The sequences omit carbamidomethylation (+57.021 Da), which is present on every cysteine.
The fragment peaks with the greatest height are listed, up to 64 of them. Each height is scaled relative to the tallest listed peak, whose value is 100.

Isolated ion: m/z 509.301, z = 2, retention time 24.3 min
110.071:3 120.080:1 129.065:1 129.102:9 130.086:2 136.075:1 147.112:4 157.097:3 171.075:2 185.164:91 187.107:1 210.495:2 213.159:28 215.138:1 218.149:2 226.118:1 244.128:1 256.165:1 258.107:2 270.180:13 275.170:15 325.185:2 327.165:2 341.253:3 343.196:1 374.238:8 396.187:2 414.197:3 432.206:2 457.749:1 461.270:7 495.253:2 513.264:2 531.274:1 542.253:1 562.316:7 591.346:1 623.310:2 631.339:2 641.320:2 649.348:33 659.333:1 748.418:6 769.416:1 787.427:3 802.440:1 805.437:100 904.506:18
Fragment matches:
| m/z | ion |
|---|---|
| 147.11 | y(1) |
| 218.15 | y(2) |
| 275.17 | y(3) |
| 374.24 | y(4) |
| 461.27 | y(5) |
| 562.32 | y(6) |
| 649.35 | y(7) |
| 748.42 | y(8) |
| 805.44 | y(9) |
| 904.51 | y(10) |
| 213.16 | b(2) |
| 270.18 | b(3) |
| 129.10 | y(1)-H2O |
| 130.09 | y(1)-NH3 |
| 631.34 | y(7)-H2O |
| 787.43 | y(9)-H2O |
| 185.16 | a(2) |
| 129.07 | int GA |
| 157.10 | int VG |
| 187.11 | int VS |
| 226.12 | int GVS-H2O |
| 244.13 | int GVS |
| 256.17 | int VGV |
| 343.20 | int VGVS |
Putative peptide: IVGVSTSVGAK
Conf.: near certain, 99%
PTMs: none; Share of listed intensity explained: 89%; Bond coverage: 10 of 10; From protein: Uncharacterized protein LOC116287466 (LOC116287466, A0A6P8H327); Residues: 96-106

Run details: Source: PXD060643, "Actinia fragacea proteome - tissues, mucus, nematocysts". The sample was prepared from Actinia fragacea. The sample: extract: SDT buffer protein extract, trypsin digest. Digestion: trypsin. The spectra were recorded on Q Exactive HF.